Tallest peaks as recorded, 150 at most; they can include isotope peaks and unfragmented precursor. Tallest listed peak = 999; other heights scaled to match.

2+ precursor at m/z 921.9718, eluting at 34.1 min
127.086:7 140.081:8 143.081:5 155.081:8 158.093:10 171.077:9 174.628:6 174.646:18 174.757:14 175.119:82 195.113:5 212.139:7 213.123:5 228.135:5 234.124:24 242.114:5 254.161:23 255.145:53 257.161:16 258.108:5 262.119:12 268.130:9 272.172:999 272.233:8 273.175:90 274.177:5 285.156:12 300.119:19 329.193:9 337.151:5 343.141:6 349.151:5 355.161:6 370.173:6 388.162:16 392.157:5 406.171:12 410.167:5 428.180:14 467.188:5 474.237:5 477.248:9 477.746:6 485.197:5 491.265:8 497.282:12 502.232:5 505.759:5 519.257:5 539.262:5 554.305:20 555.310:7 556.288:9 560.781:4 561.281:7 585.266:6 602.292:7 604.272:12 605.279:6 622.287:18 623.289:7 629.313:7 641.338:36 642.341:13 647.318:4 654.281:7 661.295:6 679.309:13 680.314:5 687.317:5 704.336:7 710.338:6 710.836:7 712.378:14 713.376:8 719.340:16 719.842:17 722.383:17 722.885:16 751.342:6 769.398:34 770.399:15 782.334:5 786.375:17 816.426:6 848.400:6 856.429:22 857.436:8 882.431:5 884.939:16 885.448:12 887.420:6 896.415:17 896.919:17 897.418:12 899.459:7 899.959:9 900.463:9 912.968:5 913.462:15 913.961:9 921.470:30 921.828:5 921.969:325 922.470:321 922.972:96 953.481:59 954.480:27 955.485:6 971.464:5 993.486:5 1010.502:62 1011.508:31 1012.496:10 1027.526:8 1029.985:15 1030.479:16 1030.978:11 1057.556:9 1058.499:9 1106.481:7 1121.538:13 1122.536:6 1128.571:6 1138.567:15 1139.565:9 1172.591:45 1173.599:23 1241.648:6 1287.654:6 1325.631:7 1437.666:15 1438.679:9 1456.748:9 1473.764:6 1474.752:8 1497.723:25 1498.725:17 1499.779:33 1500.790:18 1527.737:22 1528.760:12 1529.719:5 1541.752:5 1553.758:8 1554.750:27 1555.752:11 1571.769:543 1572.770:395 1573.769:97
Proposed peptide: [Carbamidomethyl]-NIDRTELQTITNDPR (35%)
Peak annotations: {"175.12": "y1", "272.17": "y2", "602.29": "y5", "816.43": "y7", "1057.56": "y9", "1287.65": "y11", "722.38": "y12++", "285.16": "b2", "556.29": "b4", "786.38": "b6", "899.46": "b7", "1027.53": "b8", "1128.57": "b9", "1241.65": "b10", "1456.75": "b12", "1571.77": "b13", "158.09": "y1-NH3", "254.16": "y2-H2O", "255.15": "y2-NH3", "370.17": "y3-NH3", "585.27": "y5-NH3", "1541.75": "y13-NH3", "268.13": "b2-NH3", "539.26": "b4-NH3", "882.43": "b7-NH3", "1553.76": "b13-H2O", "1554.75": "b13-NH3", "257.16": "a2", "912.97": "precursor-H2O++", "913.46": "precursor-NH3++", "921.97": "precursor++", "428.18": "TNDP internal", "273.18": "y2 isotope", "274.18": "y2 2nd isotope", "722.89": "y12++ isotope", "913.96": "precursor-NH3++ isotope", "922.47": "precursor++ isotope", "922.97": "precursor++ 2nd isotope", "1555.75": "b13-NH3 isotope", "1572.77": "b13 isotope", "1573.77": "b13 2nd isotope"}

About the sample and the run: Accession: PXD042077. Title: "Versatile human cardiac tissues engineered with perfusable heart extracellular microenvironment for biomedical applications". The specimen is from Sus scrofa domesticus. The sample: material: decellularized heart extracellular matrix hydrogel. Cleavage enzyme: trypsin. Mass spectrometer Q Exactive HF, fragmentation HCD.